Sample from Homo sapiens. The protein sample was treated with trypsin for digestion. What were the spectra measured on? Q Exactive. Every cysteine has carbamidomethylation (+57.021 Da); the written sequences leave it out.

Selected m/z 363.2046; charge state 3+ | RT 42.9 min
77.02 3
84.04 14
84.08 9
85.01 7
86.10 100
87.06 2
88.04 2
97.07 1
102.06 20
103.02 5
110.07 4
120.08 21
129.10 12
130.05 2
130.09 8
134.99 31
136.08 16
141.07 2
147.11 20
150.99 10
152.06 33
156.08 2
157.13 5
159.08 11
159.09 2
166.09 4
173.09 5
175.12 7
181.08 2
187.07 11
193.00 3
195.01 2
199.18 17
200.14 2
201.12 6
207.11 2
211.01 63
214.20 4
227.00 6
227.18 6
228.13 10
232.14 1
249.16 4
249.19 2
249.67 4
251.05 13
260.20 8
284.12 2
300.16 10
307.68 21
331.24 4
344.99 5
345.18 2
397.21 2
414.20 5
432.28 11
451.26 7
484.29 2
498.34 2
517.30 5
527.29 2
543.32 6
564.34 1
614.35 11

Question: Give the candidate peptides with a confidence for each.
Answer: DALNIETAIK
Conf.: almost certain

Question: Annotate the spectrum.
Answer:
- 147.11: y1
- 260.20: y2
- 331.24: y3
- 432.28: y4
- 187.07: b2
- 300.16: b3
- 414.20: b4
- 527.29: b5
- 129.10: y1-H2O
- 130.09: y1-NH3
- 543.32: y5-H2O
- 88.04: a1
- 159.08: a2
- 84.04: immonium E-H2O
- 84.08: immonium K-NH3
- 86.10: immonium L/I
- 87.06: immonium N
- 102.06: immonium E

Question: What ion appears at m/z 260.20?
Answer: Ion y2 is the peak at m/z 260.20: the last 2 residues (IK), charge 1+.

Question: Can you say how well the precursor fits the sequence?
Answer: The theoretical value, m/z 363.2046, yields a relative error of -0.1 ppm.